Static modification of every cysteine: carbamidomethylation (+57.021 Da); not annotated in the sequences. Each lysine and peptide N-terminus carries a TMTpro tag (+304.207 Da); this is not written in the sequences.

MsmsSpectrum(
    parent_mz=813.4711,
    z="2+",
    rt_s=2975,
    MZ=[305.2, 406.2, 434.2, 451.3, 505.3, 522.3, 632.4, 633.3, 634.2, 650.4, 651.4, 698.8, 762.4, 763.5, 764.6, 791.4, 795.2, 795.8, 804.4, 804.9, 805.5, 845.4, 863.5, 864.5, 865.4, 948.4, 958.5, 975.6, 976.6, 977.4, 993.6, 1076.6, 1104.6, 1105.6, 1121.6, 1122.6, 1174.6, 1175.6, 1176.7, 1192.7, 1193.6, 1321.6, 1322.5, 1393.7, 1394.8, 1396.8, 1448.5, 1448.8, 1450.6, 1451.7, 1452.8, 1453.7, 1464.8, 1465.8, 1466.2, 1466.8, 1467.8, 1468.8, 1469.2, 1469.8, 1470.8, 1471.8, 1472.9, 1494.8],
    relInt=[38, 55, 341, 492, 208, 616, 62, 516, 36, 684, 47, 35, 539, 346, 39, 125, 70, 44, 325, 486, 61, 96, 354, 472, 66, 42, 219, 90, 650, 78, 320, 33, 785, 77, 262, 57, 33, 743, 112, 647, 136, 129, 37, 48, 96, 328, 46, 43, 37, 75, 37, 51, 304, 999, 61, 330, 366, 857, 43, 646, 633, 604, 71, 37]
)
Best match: EAQETIQAK (very strong, 99%)
Mods: only the fixed ones; Chemical formula: C58[13C]14H122N14[15N]4O23; Monoisotopic mass: 1624.9281 Da; Precursor error: -0.3 ppm; Matched intensity: 59%; Bond coverage: 8 of 8; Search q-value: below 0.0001; From protein: Heparin binding hemagglutinin HbhA (KY5_3754c, A0A291QAW6); Location: 70-78; Organism: Streptomyces formicae
Matched peaks:
406.2: a(1)
434.2: b(1)
451.3: y(1)
505.3: b(2)
522.3: y(2)
632.4: y(3)-18
633.3: b(3)
634.2: b(3) M+1
650.4: y(3)
651.4: y(3) M+1
762.4: b(4)
763.5: y(4)
764.6: y(4) M+1
804.9: precursor-18^2
845.4: b(5)-18
863.5: b(5)
864.5: y(5)
865.4: y(5) M+1
958.5: b(6)-18
975.6: y(6)-18
976.6: b(6)
977.4: b(6) M+1
993.6: y(6)
1076.6: a(7)
1104.6: b(7)
1105.6: b(7) M+1
1121.6: y(7)
1122.6: y(7) M+1
1175.6: b(8)
1176.7: b(8) M+1
1192.7: y(8)
1193.6: y(8) M+1

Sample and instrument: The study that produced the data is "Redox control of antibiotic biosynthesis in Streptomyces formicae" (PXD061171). This sample is of Streptomyces formicae origin. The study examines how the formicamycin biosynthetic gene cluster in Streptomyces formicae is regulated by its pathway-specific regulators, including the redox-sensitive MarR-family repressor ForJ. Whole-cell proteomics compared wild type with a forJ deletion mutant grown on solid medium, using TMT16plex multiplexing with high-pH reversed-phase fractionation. Sample conditions: material: whole-cell biomass; medium: SFM agar; time: 5 days growth. Cleavage enzyme: trypsin. Spectra were recorded on Orbitrap Eclipse using CID fragmentation. The fragment scans are low resolution (about ±0.5 m/z).